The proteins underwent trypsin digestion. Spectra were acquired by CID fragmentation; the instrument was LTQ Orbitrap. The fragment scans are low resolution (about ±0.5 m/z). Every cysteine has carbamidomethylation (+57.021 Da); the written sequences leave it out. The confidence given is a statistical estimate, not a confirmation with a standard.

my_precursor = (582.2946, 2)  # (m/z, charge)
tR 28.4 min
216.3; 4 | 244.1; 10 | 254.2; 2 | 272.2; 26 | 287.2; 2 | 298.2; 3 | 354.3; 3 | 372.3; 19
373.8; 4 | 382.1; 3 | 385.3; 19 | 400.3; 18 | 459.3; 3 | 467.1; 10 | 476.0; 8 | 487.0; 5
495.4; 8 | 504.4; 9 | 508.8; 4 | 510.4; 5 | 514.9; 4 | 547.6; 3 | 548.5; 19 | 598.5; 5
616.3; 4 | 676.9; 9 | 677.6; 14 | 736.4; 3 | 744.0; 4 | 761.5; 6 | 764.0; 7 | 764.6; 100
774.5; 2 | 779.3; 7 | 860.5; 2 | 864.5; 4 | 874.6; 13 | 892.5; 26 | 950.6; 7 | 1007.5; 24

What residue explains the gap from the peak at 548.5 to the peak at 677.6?
The interval measures 129.1 and matches glutamate (E), residue mass 129.0.

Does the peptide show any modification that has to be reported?
No, nothing to report.

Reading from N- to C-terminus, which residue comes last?
The residue is arginine (R).

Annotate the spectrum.
272.2: y2, 385.3: y3, 548.5: y4, 677.6: y5, 764.6: y6, 950.6: y7, 476.0: y7++, 1007.5: y8, 504.4: y8++, 400.3: b4, 616.3: b6, 779.3: b7, 892.5: b8, 254.2: y2-H2O, 467.1: y7-H2O++, 495.4: y8-H2O++, 382.1: b4-H2O, 598.5: b6-H2O, 761.5: b7-H2O, 874.6: b8-H2O, 372.3: a4, 459.3: a5, 864.5: a8

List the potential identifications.
GVGWSEYLPR
Conf.: 0.99

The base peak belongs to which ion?
m/z 764.6 = y6; the last 6 residues (SEYLPR), charge 1+.

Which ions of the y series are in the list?
y2, y3, y4, y5, y6, y7 and y8.

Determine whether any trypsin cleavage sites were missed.
Count: 0.

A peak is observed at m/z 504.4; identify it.
Assignment for m/z 504.4: y8++, i.e. the last 8 residues (GWSEYLPR), charge 2+.